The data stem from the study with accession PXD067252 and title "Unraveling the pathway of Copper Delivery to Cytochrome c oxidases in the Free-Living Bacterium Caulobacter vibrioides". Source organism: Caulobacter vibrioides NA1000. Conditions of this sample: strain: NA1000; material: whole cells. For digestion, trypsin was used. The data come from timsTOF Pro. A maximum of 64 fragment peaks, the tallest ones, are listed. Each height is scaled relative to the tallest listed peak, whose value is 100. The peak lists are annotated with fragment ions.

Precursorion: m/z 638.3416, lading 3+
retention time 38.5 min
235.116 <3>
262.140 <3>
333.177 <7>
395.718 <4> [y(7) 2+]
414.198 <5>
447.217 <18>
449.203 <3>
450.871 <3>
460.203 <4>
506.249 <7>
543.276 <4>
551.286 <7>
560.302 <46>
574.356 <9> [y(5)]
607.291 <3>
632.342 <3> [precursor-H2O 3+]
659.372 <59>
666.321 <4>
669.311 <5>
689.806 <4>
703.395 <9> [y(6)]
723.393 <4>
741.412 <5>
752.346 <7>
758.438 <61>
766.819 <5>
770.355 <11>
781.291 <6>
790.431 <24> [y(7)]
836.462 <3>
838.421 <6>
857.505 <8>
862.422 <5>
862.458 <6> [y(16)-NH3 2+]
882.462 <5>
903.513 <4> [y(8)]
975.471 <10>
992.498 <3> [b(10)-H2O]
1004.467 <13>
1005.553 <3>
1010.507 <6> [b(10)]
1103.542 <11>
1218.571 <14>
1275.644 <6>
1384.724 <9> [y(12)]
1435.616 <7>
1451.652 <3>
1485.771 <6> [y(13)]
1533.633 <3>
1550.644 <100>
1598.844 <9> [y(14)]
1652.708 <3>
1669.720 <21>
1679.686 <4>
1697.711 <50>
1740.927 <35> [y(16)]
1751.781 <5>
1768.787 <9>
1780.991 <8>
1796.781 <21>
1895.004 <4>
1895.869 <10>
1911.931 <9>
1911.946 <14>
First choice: ATAAITHGWTLSESLNLK
Estimated confidence: highly likely
Modifications: none
Molecular formula: C85H137N23O27
Monoisotopic mass: 1912.0054 Da
Error: -1.3 ppm
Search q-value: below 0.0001
Protein match: TonB-dependent receptor (CCNA_00138, A0A0H3C625)
Location: 289-306
Protein's organism: Caulobacter vibrioides
Residues whose order the peaks leave open: A1-T2, H7-T10, S14-K18
Probably co-isolated: HRPDYTPHVDC[Carbamidomethyl]GDFVVVINADK (4+), giving y(2) 262.140, y(3) 333.177, y(4) 447.217, b(4) 506.249, y(5) 560.302, y(6) 659.372, b(5) 669.311, y(7) 758.438, b(6) 770.355, y(8) 857.505, b(8) 1004.467, b(9) 1103.542, b(10) 1218.571, b(12) 1435.616, b(13) 1550.644, b(14) 1697.711, b(15) 1796.781